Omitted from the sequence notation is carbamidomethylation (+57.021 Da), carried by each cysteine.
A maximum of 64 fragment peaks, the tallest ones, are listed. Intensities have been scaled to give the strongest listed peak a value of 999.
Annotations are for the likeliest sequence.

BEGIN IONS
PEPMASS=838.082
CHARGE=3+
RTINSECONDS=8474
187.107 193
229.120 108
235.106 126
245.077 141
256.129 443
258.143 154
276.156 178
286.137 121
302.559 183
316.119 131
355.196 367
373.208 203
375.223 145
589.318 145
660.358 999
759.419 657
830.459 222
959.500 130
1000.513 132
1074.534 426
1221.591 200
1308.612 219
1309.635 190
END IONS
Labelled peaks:
  276.156 y2 +EK
  375.223 y3 +V
  589.318 y5 +DV
  660.358 y6 +A
  759.419 y7 +V
  830.459 y8 +A
  959.500 y9 +E
  1074.534 y10 +D
  1221.591 y11 +F
  1308.612 y12 +S
  187.107 b2 +VS
  373.208 b4 +SV
  258.143 y2-18
  256.129 b3-18
  355.196 b4-18
  1000.513 b10-18
  235.106 internal SF
  245.077 internal DE
  286.137 internal VAD
First choice: VSSVVSQLSMWSFDEAVADVVEK
Conf.: very strong, 99%
PTMs: none; Molecular formula: C111H174N26O38S; Theoretical neutral mass: 2511.2203 Da; Share of listed intensity explained: 89%; Residues whose order the peaks leave open: V1-S2, S3-V4, V5-W11, D19-V20, E22-K23

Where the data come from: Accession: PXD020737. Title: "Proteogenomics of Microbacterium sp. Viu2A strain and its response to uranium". Sample species: Microbacterium sp. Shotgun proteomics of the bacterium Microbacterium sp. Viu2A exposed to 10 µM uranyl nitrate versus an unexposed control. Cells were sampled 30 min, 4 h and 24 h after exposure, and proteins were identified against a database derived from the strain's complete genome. Experimental condition: strain: Viu2A. Proteolysis was carried out with trypsin. What were the spectra measured on? Q Exactive HF.